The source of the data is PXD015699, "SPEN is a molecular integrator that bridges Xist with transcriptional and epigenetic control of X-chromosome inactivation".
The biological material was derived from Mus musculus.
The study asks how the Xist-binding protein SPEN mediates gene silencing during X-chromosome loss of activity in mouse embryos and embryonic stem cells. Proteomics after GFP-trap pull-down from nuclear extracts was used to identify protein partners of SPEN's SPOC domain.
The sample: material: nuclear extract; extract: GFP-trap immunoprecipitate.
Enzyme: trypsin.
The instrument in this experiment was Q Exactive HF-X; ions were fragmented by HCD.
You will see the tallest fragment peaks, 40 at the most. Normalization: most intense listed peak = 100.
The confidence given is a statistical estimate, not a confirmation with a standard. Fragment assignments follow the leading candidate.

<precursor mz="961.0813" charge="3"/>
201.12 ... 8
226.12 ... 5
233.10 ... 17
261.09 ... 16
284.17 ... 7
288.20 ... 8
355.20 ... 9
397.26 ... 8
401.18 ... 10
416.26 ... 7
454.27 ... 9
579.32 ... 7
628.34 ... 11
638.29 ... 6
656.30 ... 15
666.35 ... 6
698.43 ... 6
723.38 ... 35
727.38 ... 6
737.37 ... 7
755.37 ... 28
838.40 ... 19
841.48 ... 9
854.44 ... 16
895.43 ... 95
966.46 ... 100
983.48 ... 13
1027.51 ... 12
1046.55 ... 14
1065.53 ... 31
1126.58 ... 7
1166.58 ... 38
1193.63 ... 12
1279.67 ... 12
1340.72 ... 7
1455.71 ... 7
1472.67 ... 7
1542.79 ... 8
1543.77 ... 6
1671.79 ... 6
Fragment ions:
  284.17 y2
  397.26 y3
  698.43 y6
  1046.55 y9
  1193.63 y10
  1340.72 y11
  1455.71 y12
  1542.79 y13
  1671.79 y14
  261.09 b2
  233.10 a2
Best match: MESCTEEAAEEESDFFNSFTTVLHK
Confidence: 90%
Modifications: none | Theoretical neutral mass: 2880.2106 Da | Error: +4.0 ppm | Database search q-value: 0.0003 | Protein: PHD finger protein 3 (Phf3, B2RQG2) | Protein positions: 1362-1386 | Taxon: Mus musculus | Observed mass: 2880.222 Da